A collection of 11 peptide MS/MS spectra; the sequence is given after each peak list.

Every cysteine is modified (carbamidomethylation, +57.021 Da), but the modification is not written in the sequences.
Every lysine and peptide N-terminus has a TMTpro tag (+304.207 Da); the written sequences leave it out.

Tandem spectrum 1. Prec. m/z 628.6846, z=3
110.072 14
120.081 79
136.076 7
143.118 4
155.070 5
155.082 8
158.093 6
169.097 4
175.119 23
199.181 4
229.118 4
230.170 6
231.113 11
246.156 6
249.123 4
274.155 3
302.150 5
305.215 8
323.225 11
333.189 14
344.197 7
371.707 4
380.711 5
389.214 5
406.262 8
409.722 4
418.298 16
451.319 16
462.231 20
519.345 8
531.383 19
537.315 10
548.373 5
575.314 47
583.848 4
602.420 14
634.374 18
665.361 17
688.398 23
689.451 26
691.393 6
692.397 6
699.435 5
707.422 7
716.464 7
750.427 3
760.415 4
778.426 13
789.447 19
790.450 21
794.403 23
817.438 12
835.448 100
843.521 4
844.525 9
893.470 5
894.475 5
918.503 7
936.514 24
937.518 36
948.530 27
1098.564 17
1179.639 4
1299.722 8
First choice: TLDGSGIFTLIESAR (prob. 0.99)
Ion assignments: 120.081 = imm. F; 158.093 = y1-NH3; 175.119 = y1; 229.118 = internal-LD; 231.113 = internal-FT-H2O; 246.156 = y2; 249.123 = internal-FT; 305.215 = whole tag; 333.189 = y3; 406.262 = b1; 462.231 = y4; 519.345 = b2; 575.314 = y5; 634.374 = b3; 688.398 = y6; 691.393 = b4; 750.427 = a5; 760.415 = b5-H2O; 778.426 = b5; 789.447 = y7; 817.438 = b6-H2O; 835.448 = b6; 918.503 = y8-H2O; 936.514 = y8; 948.530 = b7

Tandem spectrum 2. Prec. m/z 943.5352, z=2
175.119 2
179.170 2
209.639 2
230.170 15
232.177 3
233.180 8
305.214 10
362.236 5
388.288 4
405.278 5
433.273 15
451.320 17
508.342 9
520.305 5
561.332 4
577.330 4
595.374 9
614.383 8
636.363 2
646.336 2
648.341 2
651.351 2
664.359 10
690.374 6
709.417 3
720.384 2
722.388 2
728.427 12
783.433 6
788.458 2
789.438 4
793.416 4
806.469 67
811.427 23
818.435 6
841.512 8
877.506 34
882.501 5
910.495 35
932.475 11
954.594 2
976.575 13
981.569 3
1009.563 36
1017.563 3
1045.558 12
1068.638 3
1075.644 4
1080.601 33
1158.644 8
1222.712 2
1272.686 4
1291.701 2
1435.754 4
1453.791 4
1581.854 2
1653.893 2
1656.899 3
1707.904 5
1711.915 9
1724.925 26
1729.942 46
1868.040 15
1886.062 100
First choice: GASGSFVVAPNSGK (prob. 0.99)
Ion assignments: 305.214 = whole tag; 362.236 = b1; 405.278 = a2; 433.273 = b2; 451.320 = y1; 508.342 = y2; 520.305 = b3; 577.330 = b4; 595.374 = y3; 636.363 = a5; 664.359 = b5; 709.417 = y4; 783.433 = a6; 788.458 = y5-H2O; 789.438 = y5-NH3; 793.416 = b6-H2O; 806.469 = y5; 811.427 = b6; 877.506 = y6; 882.501 = a7; 910.495 = b7; 976.575 = y7; 981.569 = a8; 1009.563 = b8; 1075.644 = y8; 1080.601 = b9; 1222.712 = y9; 1291.701 = b11; 1435.754 = b13; 1453.791 = y12; 1886.062 = precursor

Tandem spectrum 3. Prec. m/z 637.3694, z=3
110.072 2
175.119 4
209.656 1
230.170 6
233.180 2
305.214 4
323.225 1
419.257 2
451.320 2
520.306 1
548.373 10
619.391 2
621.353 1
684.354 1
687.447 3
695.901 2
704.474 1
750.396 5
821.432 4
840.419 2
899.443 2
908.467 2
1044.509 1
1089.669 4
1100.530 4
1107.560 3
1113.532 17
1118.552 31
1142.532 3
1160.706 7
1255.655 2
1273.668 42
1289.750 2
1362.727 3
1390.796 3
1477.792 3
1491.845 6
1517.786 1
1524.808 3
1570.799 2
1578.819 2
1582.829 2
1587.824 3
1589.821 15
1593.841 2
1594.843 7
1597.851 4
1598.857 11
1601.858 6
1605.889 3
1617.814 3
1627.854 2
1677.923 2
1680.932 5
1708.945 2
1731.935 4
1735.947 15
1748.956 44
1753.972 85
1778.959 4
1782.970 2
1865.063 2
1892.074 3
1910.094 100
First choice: NTTEASQAVRPK (prob. 0.90)
Ion assignments: 305.214 = whole tag; 419.257 = b1; 451.320 = y1; 520.306 = b2; 548.373 = y2; 621.353 = b3; 687.447 = y3-NH3; 695.901 = y10^2; 704.474 = y3; 750.396 = b4; 821.432 = b5; 908.467 = b6; 1089.669 = y7; 1107.560 = b8; 1160.706 = y8; 1289.750 = y9; 1362.727 = b10; 1390.796 = y10; 1491.845 = y11; 1910.094 = precursor

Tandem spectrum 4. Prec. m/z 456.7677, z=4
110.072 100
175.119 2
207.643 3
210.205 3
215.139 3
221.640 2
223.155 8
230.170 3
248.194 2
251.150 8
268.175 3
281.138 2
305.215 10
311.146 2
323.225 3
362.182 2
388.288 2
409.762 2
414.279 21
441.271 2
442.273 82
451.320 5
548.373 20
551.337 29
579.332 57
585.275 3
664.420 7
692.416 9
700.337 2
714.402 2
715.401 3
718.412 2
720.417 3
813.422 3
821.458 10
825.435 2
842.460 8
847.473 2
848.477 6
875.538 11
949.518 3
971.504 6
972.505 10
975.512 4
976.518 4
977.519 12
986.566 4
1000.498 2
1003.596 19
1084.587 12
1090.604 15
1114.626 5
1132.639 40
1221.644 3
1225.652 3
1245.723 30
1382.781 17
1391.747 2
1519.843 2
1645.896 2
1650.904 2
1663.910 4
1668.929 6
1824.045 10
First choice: HHLEQGGGRPK (prob. 0.99)
Ion assignments: 110.072 = imm. H; 221.640 = b1^2; 223.155 = internal-HL-CO; 251.150 = internal-HL; 305.215 = whole tag; 409.762 = y5^2; 414.279 = a1; 442.273 = b1; 451.320 = y1; 548.373 = y2; 551.337 = a2; 579.332 = b2; 664.420 = a3; 692.416 = b3; 821.458 = b4; 875.538 = y6; 949.518 = b5; 986.566 = y7-NH3; 1003.596 = y7; 1114.626 = y8-H2O; 1132.639 = y8; 1245.723 = y9; 1382.781 = y10; 1824.045 = precursor

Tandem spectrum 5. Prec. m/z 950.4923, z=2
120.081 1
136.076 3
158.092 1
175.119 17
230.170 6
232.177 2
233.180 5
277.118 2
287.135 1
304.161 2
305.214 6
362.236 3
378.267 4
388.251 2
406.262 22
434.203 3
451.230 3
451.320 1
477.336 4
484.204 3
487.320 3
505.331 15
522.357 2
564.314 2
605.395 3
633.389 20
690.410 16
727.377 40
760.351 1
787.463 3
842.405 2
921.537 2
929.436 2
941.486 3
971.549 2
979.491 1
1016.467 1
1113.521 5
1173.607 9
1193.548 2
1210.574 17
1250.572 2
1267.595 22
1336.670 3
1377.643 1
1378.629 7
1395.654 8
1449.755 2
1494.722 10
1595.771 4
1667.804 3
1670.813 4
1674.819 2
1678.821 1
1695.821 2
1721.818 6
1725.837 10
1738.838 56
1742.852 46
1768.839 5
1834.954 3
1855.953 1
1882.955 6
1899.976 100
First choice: TVQGPPSSDYIFER (prob. 0.99)
Ion assignments: 120.081 = imm. F; 136.076 = imm. Y; 158.092 = y1-NH3; 175.119 = y1; 277.118 = internal-FE; 287.135 = y2-NH3; 304.161 = y2; 305.214 = whole tag; 378.267 = a1; 406.262 = b1; 434.203 = y3-NH3; 451.230 = y3; 477.336 = a2; 484.204 = internal-PPSSD; 487.320 = b2-H2O; 505.331 = b2; 564.314 = y4; 605.395 = a3; 633.389 = b3; 690.410 = b4; 727.377 = y5; 787.463 = b5; 842.405 = y6; 929.436 = y7; 941.486 = precursor-H2O^2; 971.549 = b7; 1016.467 = y8; 1113.521 = y9; 1173.607 = b9; 1193.548 = y10-NH3; 1210.574 = y10; 1250.572 = y11-NH3; 1267.595 = y11; 1336.670 = b10; 1377.643 = y12-H2O; 1378.629 = y12-NH3; 1395.654 = y12; 1449.755 = b11; 1494.722 = y13; 1899.976 = precursor

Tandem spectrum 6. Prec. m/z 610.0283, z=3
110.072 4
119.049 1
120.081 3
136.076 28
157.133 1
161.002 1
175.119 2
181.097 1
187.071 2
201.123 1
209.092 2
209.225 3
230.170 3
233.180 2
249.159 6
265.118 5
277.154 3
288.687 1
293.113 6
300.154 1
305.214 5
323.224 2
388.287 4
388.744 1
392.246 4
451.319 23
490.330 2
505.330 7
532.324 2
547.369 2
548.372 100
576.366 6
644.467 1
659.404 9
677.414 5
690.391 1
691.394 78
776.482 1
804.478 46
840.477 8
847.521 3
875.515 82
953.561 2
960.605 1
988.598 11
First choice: SLADLAIYEPK (prob. 0.99)
Ion assignments: 136.076 = imm. Y; 187.071 = internal-AD; 249.159 = internal-IY-CO; 265.118 = internal-YE-CO; 277.154 = internal-IY; 293.113 = internal-YE; 300.154 = internal-LAD; 305.214 = whole tag; 392.246 = b1; 451.319 = y1; 505.330 = b2; 548.372 = y2; 576.366 = b3; 659.404 = y3-H2O; 677.414 = y3; 691.394 = b4; 776.482 = a5; 804.478 = b5; 840.477 = y4; 847.521 = a6; 875.515 = b6; 953.561 = y5; 960.605 = a7; 988.598 = b7

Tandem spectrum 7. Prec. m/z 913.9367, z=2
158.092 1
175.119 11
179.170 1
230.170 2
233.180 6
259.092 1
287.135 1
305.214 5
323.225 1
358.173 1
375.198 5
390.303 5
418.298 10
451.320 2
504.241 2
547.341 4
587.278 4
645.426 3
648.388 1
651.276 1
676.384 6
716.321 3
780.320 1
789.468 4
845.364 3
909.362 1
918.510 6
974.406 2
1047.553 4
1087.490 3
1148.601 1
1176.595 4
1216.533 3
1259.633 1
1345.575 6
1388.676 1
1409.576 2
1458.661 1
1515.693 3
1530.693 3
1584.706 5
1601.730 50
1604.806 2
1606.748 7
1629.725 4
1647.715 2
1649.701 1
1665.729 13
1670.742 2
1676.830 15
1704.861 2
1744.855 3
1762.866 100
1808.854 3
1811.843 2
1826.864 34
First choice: IEELEEEM(ox)EAER (prob. 0.99)
Ion assignments: 158.092 = y1-NH3; 175.119 = y1; 287.135 = y2-NH3; 305.214 = whole tag; 358.173 = y3-NH3; 375.198 = y3; 390.303 = a1; 418.298 = b1; 504.241 = y4; 547.341 = b2; 587.278 = y5-CH4SO; 648.388 = a3; 651.276 = y5; 676.384 = b3; 716.321 = y6-CH4SO; 780.320 = y6; 789.468 = b4; 845.364 = y7-CH4SO; 909.362 = y7; 918.510 = b5; 974.406 = y8-CH4SO; 1047.553 = b6; 1087.490 = y9-CH4SO; 1148.601 = a7; 1176.595 = b7; 1216.533 = y10-CH4SO; 1259.633 = b8-CH4SO; 1345.575 = y11-CH4SO; 1388.676 = b9-CH4SO; 1409.576 = y11; 1826.864 = precursor

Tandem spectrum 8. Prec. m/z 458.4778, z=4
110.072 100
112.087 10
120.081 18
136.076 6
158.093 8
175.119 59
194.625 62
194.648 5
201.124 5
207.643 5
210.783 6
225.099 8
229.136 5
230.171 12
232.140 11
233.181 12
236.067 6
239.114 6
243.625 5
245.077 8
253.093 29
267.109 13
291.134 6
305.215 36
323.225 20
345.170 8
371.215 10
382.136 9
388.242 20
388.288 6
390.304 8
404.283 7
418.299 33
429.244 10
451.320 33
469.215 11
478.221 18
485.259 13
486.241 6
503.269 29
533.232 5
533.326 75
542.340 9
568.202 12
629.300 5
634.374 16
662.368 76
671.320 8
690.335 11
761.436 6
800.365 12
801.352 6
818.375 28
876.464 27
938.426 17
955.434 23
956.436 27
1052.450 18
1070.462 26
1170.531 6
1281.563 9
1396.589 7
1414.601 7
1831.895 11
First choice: LDEVDHEGEDGRR (prob. 0.99)
Ion assignments: 110.072 = imm. H; 112.087 = imm. R-NH3; 158.093 = y1-NH3; 175.119 = y1; 194.625 = y3^2; 225.099 = internal-DH-CO; 239.114 = internal-HE-CO; 243.625 = y4-NH3^2; 245.077 = internal-DE; 253.093 = internal-DH; 267.109 = internal-HE; 305.215 = whole tag; 345.170 = y6^2; 371.215 = y3-NH3; 382.136 = internal-DHE; 388.242 = y3; 390.304 = a1; 418.299 = b1; 469.215 = y8-H2O^2; 478.221 = y8^2; 485.259 = y4-H2O; 486.241 = y4-NH3; 503.269 = y4; 533.326 = b2; 634.374 = a3; 662.368 = b3; 671.320 = y6-H2O; 761.436 = b4; 800.365 = y7-H2O; 801.352 = y7-NH3; 818.375 = y7; 876.464 = b5; 955.434 = y8; 956.436 = y8 iso1; 1052.450 = y9-H2O; 1070.462 = y9

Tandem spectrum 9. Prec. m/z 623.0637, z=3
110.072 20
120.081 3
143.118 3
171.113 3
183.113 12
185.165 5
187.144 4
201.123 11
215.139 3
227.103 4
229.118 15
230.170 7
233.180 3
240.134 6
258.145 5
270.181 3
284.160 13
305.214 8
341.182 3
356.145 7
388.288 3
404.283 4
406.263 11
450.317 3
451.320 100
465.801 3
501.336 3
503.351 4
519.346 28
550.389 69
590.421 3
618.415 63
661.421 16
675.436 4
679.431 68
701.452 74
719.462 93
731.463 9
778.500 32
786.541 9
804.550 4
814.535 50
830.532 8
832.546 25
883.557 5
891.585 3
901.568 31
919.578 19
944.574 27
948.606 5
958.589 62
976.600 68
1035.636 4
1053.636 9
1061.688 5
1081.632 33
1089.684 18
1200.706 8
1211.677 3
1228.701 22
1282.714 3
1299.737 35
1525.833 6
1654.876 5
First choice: TIVTLSGLVEVK (prob. 0.99)
Ion assignments: 143.118 = internal-GL-CO; 171.113 = internal-GL; 183.113 = internal-VT-H2O; 187.144 = internal-TL-CO; 201.123 = internal-VT; 215.139 = internal-TL; 229.118 = internal-VE; 240.134 = internal-LSG-H2O; 258.145 = internal-LSG; 270.181 = internal-GLV; 305.214 = whole tag; 406.263 = b1; 451.320 = y1; 465.801 = y6-H2O^2; 501.336 = b2-H2O; 519.346 = b2; 550.389 = y2; 590.421 = a3; 618.415 = b3; 661.421 = y3-H2O; 679.431 = y3; 701.452 = b4-H2O; 719.462 = b4; 731.463 = y11^2; 778.500 = y4; 804.550 = a5; 814.535 = b5-H2O; 832.546 = b5; 891.585 = y5; 901.568 = b6-H2O; 919.578 = b6; 948.606 = y6; 958.589 = b7-H2O; 976.600 = b7; 1035.636 = y7; 1061.688 = a8; 1089.684 = b8

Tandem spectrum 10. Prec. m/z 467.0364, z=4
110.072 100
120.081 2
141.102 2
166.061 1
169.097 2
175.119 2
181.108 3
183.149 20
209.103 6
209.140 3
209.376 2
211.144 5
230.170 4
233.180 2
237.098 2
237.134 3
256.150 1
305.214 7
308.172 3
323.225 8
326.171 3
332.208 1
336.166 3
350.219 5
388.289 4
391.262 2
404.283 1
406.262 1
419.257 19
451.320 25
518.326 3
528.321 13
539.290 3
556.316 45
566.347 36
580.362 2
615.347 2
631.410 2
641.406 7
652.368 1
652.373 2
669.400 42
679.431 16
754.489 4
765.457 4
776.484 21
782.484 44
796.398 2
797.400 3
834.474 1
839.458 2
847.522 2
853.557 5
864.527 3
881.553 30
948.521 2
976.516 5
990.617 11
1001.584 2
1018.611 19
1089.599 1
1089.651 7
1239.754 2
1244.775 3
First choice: NHLLVHAPLDK (prob. 0.99)
Ion assignments: 110.072 = imm. H; 141.102 = internal-AP-CO; 169.097 = internal-AP; 181.108 = internal-HA-CO; 183.149 = internal-PL-CO; 209.103 = internal-HA; 209.140 = internal-VH-CO; 211.144 = internal-PL; 237.134 = internal-VH; 305.214 = whole tag; 308.172 = internal-VHA; 326.171 = internal-PLD; 350.219 = internal-LVH; 391.262 = a1; 419.257 = b1; 451.320 = y1; 528.321 = a2; 539.290 = b2-NH3; 556.316 = b2; 566.347 = y2; 641.406 = a3; 652.373 = b3-NH3; 669.400 = b3; 679.431 = y3; 754.489 = a4; 765.457 = b4-NH3; 776.484 = y4; 782.484 = b4; 847.522 = y5; 853.557 = a5; 864.527 = b5-NH3; 881.553 = b5; 990.617 = a6; 1001.584 = b6-NH3; 1018.611 = b6; 1089.651 = b7

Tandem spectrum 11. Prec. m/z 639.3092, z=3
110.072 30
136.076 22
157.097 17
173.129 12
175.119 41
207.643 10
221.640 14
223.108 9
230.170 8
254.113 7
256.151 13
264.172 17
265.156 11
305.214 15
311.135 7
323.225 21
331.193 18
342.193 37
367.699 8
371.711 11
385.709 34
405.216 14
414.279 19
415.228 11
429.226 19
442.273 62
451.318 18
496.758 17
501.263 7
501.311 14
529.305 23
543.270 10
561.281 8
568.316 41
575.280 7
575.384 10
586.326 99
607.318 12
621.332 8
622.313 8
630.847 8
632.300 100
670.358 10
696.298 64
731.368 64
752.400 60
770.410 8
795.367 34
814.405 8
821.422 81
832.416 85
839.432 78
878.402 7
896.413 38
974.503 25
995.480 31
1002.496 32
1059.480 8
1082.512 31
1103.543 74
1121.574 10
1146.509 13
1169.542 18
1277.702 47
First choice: HSGPSSYTVGTM(ox)SER (prob. 0.99)
Ion assignments: 110.072 = imm. H; 136.076 = imm. Y; 157.097 = internal-VG; 175.119 = y1; 221.640 = b1^2; 256.151 = b2-H2O^2; 265.156 = b2^2; 305.214 = whole tag; 311.135 = y5-H2O^2; 342.193 = b4^2; 385.709 = b5^2; 414.279 = a1; 429.226 = b6^2; 442.273 = b1; 501.311 = a2; 529.305 = b2; 561.281 = b8^2; 568.316 = b3-H2O; 575.280 = y5-CH4SO; 586.326 = b3; 632.300 = y6-CH4SO; 696.298 = y6; 731.368 = y7-CH4SO; 752.400 = b5-H2O; 770.410 = b5; 795.367 = y7; 832.416 = y8-CH4SO; 839.432 = b6-H2O; 878.402 = y8-H2O; 896.413 = y8; 995.480 = y9-CH4SO; 1002.496 = b7-H2O; 1059.480 = y9; 1082.512 = y10-CH4SO; 1103.543 = b8-H2O; 1146.509 = y10; 1169.542 = y11-CH4SO

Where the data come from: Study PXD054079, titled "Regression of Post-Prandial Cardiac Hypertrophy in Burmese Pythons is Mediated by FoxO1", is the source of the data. The sample under study is from Python bivittatus. Peptides were generated by digestion with trypsin. Spectra from Q Exactive HF-X. Fragment peaks have been charge-reduced to 1+ wherever their charge could be determined.